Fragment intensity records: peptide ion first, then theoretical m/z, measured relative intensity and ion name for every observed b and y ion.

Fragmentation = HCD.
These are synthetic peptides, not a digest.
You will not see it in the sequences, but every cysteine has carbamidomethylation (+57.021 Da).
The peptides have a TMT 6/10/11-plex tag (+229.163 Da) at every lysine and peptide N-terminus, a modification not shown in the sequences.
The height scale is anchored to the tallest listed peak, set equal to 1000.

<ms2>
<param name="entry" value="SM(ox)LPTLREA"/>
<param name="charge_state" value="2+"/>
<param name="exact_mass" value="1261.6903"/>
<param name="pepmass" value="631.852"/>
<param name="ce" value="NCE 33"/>
<mz>577.322 522.807 686.383 587.329 317.202 775.422 464.238 799.467 888.506 400.237 375.199 946.503 488.283 589.330 219.098</mz>
<y>1000 967 902 885 459 361 295 295 229 197 164 148 131 98 82</y>
<ion>"b_3" "b_7²⁺" "y_6" "b_8²⁺" "b_1" "b_5" "b_2" "y_7" "b_6" "y_7²⁺" "y_3" "y_8" "y_4" "y_5" "y_2"</ion>
</ms2>

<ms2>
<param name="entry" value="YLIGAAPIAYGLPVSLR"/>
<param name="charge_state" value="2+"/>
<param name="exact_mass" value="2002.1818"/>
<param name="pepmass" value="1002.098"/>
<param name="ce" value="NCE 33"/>
<mz>506.318 1185.699 818.497 1384.795 393.234 619.402 747.460 1497.879 676.423 1256.736 571.356 1610.963 175.119 1327.773 975.562 1432.840 741.462 904.525 1028.634 1099.671 1319.756 1262.735 288.203 375.235 684.440 1088.646</mz>
<y>1000 780 760 740 720 680 580 340 330 300 180 180 170 170 120 120 100 90 90 90 50 40 30 30 30 30</y>
<ion>"b_2" "y_11" "b_6" "y_14" "b_1" "b_3" "b_5" "y_15" "b_4" "y_12" "y_5" "y_16" "y_1" "y_13" "y_9" "b_12" "y_7" "y_8" "b_8" "b_9" "b_11" "b_10" "y_2" "y_3" "y_6" "y_10"</ion>
</ms2>

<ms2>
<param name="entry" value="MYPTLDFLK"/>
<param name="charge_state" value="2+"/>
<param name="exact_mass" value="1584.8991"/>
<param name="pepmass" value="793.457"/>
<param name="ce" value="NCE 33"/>
<mz>361.211 524.274 376.276 636.428 1062.640 489.360 751.455 950.485 1225.703 864.539 722.374 835.459 965.587 531.823 613.355 621.327 1097.554</mz>
<y>1000 710 590 480 210 190 120 90 50 40 30 30 30 20 20 10 10</y>
<ion>"b_1" "b_2" "y_1" "y_3" "y_7" "y_2" "y_4" "b_6" "y_8" "y_5" "b_4" "b_5" "y_6" "y_7²⁺" "y_8²⁺" "b_3" "b_7"</ion>
</ms2>

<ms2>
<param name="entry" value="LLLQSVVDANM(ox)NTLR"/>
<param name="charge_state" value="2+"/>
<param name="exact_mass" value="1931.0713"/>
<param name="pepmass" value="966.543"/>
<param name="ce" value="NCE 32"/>
<mz>456.338 343.254 569.422 1097.677 697.481 835.409 784.513 883.581 175.119 982.650 1235.605 1363.663 1049.504 1476.748 1589.832 950.436 1168.714 503.294 288.203 389.251 1148.573 764.372 1757.967 650.329 1543.835</mz>
<y>1000 920 780 640 580 440 320 300 280 270 190 150 140 140 120 110 110 80 70 70 70 40 30 20 20</y>
<ion>"b_2" "b_1" "b_3" "b_8" "b_4" "y_7" "b_5" "b_6" "y_1" "b_7" "y_11" "y_12" "y_9" "y_13" "y_14" "y_8" "b_9" "y_4" "y_2" "y_3" "y_10" "y_6" "b_14" "y_5" "b_12"</ion>
</ms2>

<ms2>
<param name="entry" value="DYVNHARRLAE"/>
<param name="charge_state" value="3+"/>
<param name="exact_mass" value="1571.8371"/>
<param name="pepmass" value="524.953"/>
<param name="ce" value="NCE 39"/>
<mz>508.260 614.831 345.197 721.372 607.329 148.060 429.719 426.744 219.098 488.283 543.288 533.299 483.765 465.238 621.339 358.214 858.431 929.468</mz>
<y>1000 861 797 772 532 392 203 190 152 152 127 114 101 89 63 38 38 38</y>
<ion>"b_2" "y_10²⁺" "b_1" "b_4" "b_3" "y_1" "b_5²⁺" "y_7²⁺" "y_2" "y_4" "b_7²⁺" "y_9²⁺" "y_8²⁺" "b_6²⁺" "b_8²⁺" "y_6²⁺" "b_5" "b_6"</ion>
</ms2>

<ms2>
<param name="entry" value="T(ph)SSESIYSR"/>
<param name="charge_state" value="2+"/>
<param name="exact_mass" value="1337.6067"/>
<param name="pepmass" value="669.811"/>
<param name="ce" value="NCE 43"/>
<mz>175.119 625.330 928.437 262.151 425.214 841.405 754.373 411.184 538.298 714.291 801.323 585.248</mz>
<y>1000 520 240 210 200 180 120 110 100 50 30 10</y>
<ion>"y_1" "y_5" "y_8" "y_2" "y_3" "y_7" "y_6" "b_1" "y_4" "b_4" "b_5" "b_3"</ion>
</ms2>

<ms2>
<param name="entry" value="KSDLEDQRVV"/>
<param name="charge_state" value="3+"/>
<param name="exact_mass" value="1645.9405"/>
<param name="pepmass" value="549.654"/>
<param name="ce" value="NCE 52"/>
<mz>395.247 501.314 573.824 217.155 294.218 373.256 451.789 516.310 118.086 337.734 858.468 616.341 789.487 587.428</mz>
<y>1000 490 130 70 70 70 70 70 50 40 40 30 30 20</y>
<ion>"b_3²⁺" "y_4" "b_6²⁺" "y_2" "b_1²⁺" "y_3" "b_4²⁺" "b_5²⁺" "y_1" "b_2²⁺" "y_7" "y_5" "b_3" "b_1"</ion>
</ms2>

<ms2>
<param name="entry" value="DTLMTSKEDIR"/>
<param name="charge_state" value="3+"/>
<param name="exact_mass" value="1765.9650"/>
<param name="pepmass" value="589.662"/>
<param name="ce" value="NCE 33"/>
<mz>740.392 288.203 175.119 345.197 559.329 682.878 796.934 618.357 690.369 711.895 446.245 791.417</mz>
<y>1000 680 70 30 30 30 30 20 20 20 10 10</y>
<ion>"b_9²⁺" "y_2" "y_1" "b_1" "b_3" "b_8²⁺" "b_10²⁺" "b_7²⁺" "b_4" "y_10²⁺" "b_2" "b_5"</ion>
</ms2>

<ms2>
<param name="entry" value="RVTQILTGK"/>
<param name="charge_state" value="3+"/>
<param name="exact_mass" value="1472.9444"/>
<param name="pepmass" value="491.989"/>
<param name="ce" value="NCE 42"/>
<mz>534.345 433.297 357.727 647.429 414.269 714.446 376.276 827.530 470.811 586.387 193.639 386.271 293.697 760.513 940.614 267.676</mz>
<y>1000 660 580 430 300 280 250 180 130 130 120 70 60 50 40 30</y>
<ion>"y_3" "y_2" "b_4²⁺" "y_4" "b_5²⁺" "b_4" "y_1" "b_5" "b_6²⁺" "b_3" "b_1²⁺" "b_1" "b_3²⁺" "y_5" "b_6" "y_3²⁺"</ion>
</ms2>

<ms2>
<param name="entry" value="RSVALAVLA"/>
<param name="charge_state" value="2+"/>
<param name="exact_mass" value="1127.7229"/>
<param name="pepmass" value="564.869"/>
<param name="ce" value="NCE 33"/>
<mz>463.803 414.269 520.345 203.139 926.598 827.530 378.750 756.493 322.208</mz>
<y>1000 490 480 200 190 150 70 30 10</y>
<ion>"b_7²⁺" "b_6²⁺" "b_8²⁺" "y_2" "b_7" "b_6" "b_5²⁺" "b_5" "b_4²⁺"</ion>
</ms2>

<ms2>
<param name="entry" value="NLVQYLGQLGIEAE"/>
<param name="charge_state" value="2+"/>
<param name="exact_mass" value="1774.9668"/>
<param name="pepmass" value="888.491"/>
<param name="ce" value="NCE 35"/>
<mz>684.424 847.488 556.366 960.572 1145.652 457.297 1017.593 148.060 219.098 1315.757 344.213 1258.736 348.140 631.330 461.224</mz>
<y>1000 960 530 390 330 300 250 240 120 120 110 60 50 20 10</y>
<ion>"b_4" "b_5" "b_3" "b_6" "b_8" "b_2" "b_7" "y_1" "y_2" "b_10" "b_1" "b_9" "y_3" "y_6" "y_4"</ion>
</ms2>